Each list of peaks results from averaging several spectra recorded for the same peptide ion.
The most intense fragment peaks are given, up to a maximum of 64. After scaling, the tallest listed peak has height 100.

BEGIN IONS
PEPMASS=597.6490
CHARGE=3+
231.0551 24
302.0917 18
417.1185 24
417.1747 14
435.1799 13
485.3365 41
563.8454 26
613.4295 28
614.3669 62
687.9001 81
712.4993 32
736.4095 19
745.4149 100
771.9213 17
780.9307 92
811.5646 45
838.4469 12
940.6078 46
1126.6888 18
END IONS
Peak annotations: b2 = 231.06; b3 = 302.09; b4 = 417.12; internal TWE = 417.17; internal ADFT = 435.18; y4 = 485.34; y9^2 = 563.85; y5 = 613.43; y10^2 = 614.37; y11^2 = 687.90; y6 = 712.50; y12-H2O^2 = 736.41; y12^2 = 745.41; y13-H2O^2 = 771.92; y13^2 = 780.93; y7 = 811.56; y14^2 = 838.45; y8 = 940.61; y9 = 1126.69
Best match: DDADFTWEVVKPLKK (0.99)
Mods: none
Chemical formula: C83H127N19O25
Calculated mass: 1789.9251 Da
Bonds covered: 11 of 14

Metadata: Sampled organism(s): Zea mays. The peptide ions were fragmented by CID.